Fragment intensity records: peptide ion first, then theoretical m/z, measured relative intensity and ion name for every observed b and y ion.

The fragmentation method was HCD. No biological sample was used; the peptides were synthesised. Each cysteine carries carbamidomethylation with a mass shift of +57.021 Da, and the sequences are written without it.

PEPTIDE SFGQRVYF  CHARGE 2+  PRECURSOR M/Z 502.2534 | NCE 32
916.468 [0.02] <y(7)>; 838.421 [0.10] <b(7)>;
769.399 [1.00] <y(6)>; 712.378 [0.07] <y(5)>;
675.357 [0.10] <b(6)>; 584.319 [0.07] <y(4)>;
576.289 [0.11] <b(5)>; 338.182 [0.06] <b(6)(2+)>;
329.150 [0.05] <y(2)>; 292.129 [0.03] <b(3)>;
235.108 [0.13] <b(2)>; 166.086 [0.42] <y(1)>

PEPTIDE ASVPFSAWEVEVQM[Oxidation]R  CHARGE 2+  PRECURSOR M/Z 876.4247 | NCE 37
1494.705 [0.12] <y(12)>; 1430.695 [1.00] <b(13)>;
1397.652 [0.12] <y(11)>; 1250.583 [0.32] <y(10)>;
1163.551 [0.18] <y(9)>; 1092.514 [0.43] <y(8)>;
906.435 [0.43] <y(7)>; 777.392 [0.35] <y(6)>;
678.324 [0.25] <y(5)>; 660.335 [0.03] <b(7)>;
549.281 [0.18] <y(4)>; 502.266 [0.03] <b(5)>;
450.213 [0.15] <y(3)>; 322.154 [0.03] <y(2)>;
175.119 [0.31] <y(1)>; 159.076 [0.15] <b(2)>

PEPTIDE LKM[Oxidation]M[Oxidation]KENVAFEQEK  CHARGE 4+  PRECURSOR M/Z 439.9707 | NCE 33
907.438 [0.03] <b(7)>; 793.395 [0.04] <b(6)>;
751.362 [0.12] <y(6)>; 680.325 [1.00] <y(5)>;
539.275 [0.10] <b(9)(2+)>; 536.257 [0.03] <b(4)>;
533.257 [0.44] <y(4)>; 503.757 [0.35] <b(8)(2+)>;
454.222 [0.54] <b(7)(2+)>; 404.214 [0.20] <y(3)>;
389.222 [0.03] <b(3)>; 340.666 [0.11] <y(5)(2+)>;
276.155 [0.18] <y(2)>; 242.186 [0.18] <b(2)>;
195.114 [0.03] <b(3)(2+)>; 147.113 [0.42] <y(1)>

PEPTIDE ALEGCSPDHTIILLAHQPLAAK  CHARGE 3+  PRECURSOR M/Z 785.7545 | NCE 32
1591.815 [0.06] <b(15)>; 1520.778 [0.06] <b(14)>;
1407.694 [0.13] <b(13)>; 1388.862 [0.08] <y(13)>;
1294.610 [0.15] <b(12)>; 1181.526 [0.16] <b(11)>;
1174.731 [0.22] <y(11)>; 1086.068 [0.36] <y(20)(2+)>;
1068.442 [0.07] <b(10)>; 1061.647 [0.24] <y(10)>;
1021.546 [0.60] <y(19)(2+)>; 993.035 [0.09] <y(18)(2+)>;
977.496 [0.08] <b(18)(2+)>; 948.562 [0.29] <y(9)>;
928.970 [0.16] <b(17)(2+)>; 913.020 [0.34] <y(17)(2+)>;
869.504 [0.36] <y(16)(2+)>; 864.941 [0.05] <b(16)(2+)>;
835.478 [0.49] <y(8)>; 764.441 [0.49] <y(7)>;
763.464 [0.17] <y(14)(2+)>; 760.893 [0.04] <b(14)(2+)>;
647.808 [0.10] <b(12)(2+)>; 627.382 [0.17] <y(6)>;
591.266 [0.07] <b(11)(2+)>; 534.724 [0.08] <b(10)(2+)>;
531.327 [0.09] <y(10)(2+)>; 499.324 [1.00] <y(5)>;
474.785 [0.07] <y(9)(2+)>; 418.243 [0.11] <y(8)(2+)>;
382.724 [0.22] <y(7)(2+)>; 371.193 [0.05] <b(4)>;
314.171 [0.13] <b(3)>; 289.187 [0.20] <y(3)>;
218.150 [0.19] <y(2)>; 185.128 [0.83] <b(2)>;
147.113 [0.28] <y(1)>